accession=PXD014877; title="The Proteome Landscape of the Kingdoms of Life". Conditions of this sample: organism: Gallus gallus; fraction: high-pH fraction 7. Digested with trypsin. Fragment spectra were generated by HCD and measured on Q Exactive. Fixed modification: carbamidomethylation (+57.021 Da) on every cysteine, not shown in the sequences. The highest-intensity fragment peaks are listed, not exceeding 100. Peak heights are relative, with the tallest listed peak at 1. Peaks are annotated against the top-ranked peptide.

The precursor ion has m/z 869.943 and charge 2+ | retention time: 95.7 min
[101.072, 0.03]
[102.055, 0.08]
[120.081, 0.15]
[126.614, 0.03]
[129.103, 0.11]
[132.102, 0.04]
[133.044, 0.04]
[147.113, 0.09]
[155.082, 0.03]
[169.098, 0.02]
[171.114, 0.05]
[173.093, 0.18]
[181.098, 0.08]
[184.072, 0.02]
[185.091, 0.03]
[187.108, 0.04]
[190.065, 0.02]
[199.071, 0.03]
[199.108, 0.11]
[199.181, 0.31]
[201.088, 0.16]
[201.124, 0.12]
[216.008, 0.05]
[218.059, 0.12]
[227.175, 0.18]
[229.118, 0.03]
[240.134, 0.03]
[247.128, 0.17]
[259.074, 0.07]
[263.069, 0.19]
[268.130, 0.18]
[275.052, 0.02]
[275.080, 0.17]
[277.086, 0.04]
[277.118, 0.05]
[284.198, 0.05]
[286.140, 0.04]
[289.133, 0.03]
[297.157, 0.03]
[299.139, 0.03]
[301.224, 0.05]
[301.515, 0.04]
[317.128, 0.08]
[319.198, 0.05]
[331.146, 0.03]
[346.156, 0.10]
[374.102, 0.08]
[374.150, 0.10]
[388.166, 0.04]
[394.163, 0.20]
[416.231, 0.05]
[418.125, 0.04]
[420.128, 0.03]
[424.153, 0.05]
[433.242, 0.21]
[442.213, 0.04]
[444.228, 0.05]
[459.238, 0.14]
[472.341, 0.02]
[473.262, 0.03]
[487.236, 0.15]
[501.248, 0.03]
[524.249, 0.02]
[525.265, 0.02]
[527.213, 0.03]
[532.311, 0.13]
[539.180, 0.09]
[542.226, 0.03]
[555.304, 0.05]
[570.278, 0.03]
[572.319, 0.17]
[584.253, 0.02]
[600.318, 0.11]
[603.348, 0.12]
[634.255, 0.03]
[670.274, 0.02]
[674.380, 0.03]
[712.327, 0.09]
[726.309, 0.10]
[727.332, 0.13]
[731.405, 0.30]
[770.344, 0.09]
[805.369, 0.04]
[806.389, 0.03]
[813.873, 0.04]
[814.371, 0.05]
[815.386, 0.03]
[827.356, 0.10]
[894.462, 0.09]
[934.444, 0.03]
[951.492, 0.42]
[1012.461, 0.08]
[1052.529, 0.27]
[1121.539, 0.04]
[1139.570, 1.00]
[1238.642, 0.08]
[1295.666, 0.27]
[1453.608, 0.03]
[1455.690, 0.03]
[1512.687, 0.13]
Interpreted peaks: y1 +K 147.113, y3 +TA 319.198, y4 +N 433.242, y5 +V 532.311, y6 +A 603.348, y7 +A 674.380, y8 +G 731.405, y9 +Y 894.462, y10 +G 951.492, y11 +T 1052.529, y12 +S 1139.570, y13 +V 1238.642, y14 +G 1295.666, y15 +C 1455.690, b2 +LL 227.175, b3 +G 284.198, b4 +C 444.228, b5 +G 501.248, b6 +V 600.318, y1-H2O 129.103, y2-NH3 201.124, a2 199.181, a4 416.231, a6 572.319, internal TA-H2O 155.082, internal VS-H2O 169.098, internal LG 171.114, internal TA 173.093, internal VS 187.108, internal GC-CO 190.065, internal GC 218.059, internal GCG 275.080, internal CGV 317.128, internal LGC 331.146, internal GCGV 374.150, internal LGCG 388.166, immonium C(cam) 133.044
ID: LLGCGVSTGYGAAVNTAK, probability 0.99
PTMs: only the fixed ones
Chemical formula: C74H123N21O25S
Calculated monoisotopic mass: 1737.8720 Da
Explained intensity: 56%
Cleavages seen: 15 of 17
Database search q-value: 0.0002
Neutral mass: 1737.871 Da
Specificity: one end was not made by the enzyme